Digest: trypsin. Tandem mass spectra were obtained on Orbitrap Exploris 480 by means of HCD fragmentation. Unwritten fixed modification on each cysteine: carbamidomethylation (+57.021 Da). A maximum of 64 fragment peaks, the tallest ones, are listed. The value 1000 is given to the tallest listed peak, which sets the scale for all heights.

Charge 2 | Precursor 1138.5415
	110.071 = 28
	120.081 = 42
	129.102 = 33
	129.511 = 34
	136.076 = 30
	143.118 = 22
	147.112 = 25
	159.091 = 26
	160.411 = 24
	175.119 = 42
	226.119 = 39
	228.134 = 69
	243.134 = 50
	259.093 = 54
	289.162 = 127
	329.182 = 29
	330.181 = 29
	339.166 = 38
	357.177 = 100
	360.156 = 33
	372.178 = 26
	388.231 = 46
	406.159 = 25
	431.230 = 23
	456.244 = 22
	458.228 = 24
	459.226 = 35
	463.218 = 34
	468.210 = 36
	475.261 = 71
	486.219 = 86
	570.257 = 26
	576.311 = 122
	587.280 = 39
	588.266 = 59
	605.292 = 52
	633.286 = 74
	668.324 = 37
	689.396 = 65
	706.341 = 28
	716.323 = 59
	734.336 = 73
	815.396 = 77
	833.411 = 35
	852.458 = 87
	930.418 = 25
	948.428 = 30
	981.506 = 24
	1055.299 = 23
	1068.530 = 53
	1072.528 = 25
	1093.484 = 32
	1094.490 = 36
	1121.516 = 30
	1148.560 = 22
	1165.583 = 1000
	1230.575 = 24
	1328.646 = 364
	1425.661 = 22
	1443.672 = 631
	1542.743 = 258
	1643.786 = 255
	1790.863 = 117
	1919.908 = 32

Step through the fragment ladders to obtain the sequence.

Precursor: m/z 1138.5415; charge: 2+; neutral mass: 2275.068 Da.

y series, C-terminal residue first, counted from water plus a proton (19.018):
y1 175.119: +156.101 = R
y ion 289.162: +114.043 = a gap consistent with N, or G + G
y ion 388.231: +99.069 = V
y ion 475.261: +87.030 = S
y ion 576.311: +101.050 = T
y ion 689.396: +113.085 = L/I
y ion 852.458: +163.062 = Y
y ion 981.506: +129.048 = E
y ion 1068.530: +87.024 = S
y ion 1165.583: +97.053 = P
y ion 1328.646: +163.063 = Y
y ion 1443.672: +115.026 = D
y ion 1542.743: +99.071 = V
y ion 1643.786: +101.043 = T
y ion 1790.863: +147.077 = F
y ion 1919.908: +129.045 = E
Difference between MH+ and the last y ion: 356.17 = a gap of unknown composition

b ladder (N-terminus first), start = proton (1.007):
b ion 228.134: +227.127 = a gap that may be A + R, or L/I + N, or Q + V (this step gives no order)
b ion 357.177: +129.043 = a gap consistent with E
b ion 486.219: +129.042 = E
b ion 633.286: +147.067 = F
b ion 734.336: +101.050 = T
b ion 833.411: +99.075 = V
b ion 948.428: +115.017 = D

Putting the steps together: <227.127><129.043>EFTVDYPSEYLTSV<114.043>R. This is not a full sequence. Read L as L or I.

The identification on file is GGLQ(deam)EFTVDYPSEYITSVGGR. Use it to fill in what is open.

GGL weighs 227.127, for the gap of 227.127.
Q(deam) weighs 129.043, for the gap of 129.043.
GG weighs 114.043, for the gap of 114.043.
Its calculated mass is 2275.064 Da, and the precursor gives 2275.068.

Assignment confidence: confident
Ion assignments:
120.08 imm. F
136.08 imm. Y
175.12 y1
228.13 b3
243.13 internal LQ(deam)
259.09 internal Q(deam)E
289.16 y3
329.18 a4
339.17 b4-H2O
357.18 b4
372.18 internal LQ(deam)E
388.23 y4
406.16 internal Q(deam)EF
458.23 a5
463.22 internal FTVD
468.21 b5-H2O
475.26 y5
486.22 b5
576.31 y6
605.29 a6
633.29 b6
689.40 y7
706.34 a7
716.32 b7-H2O
734.34 b7
815.40 b8-H2O
833.41 b8
852.46 y8
930.42 b9-H2O
948.43 b9
981.51 y9
1068.53 y10
1093.48 b10-H2O
1094.49 b10-H2O isotope
1148.56 y11-NH3
1165.58 y11
1328.65 y12
1425.66 y13-H2O
1443.67 y13
1542.74 y14
1643.79 y15
1790.86 y16
1919.91 y17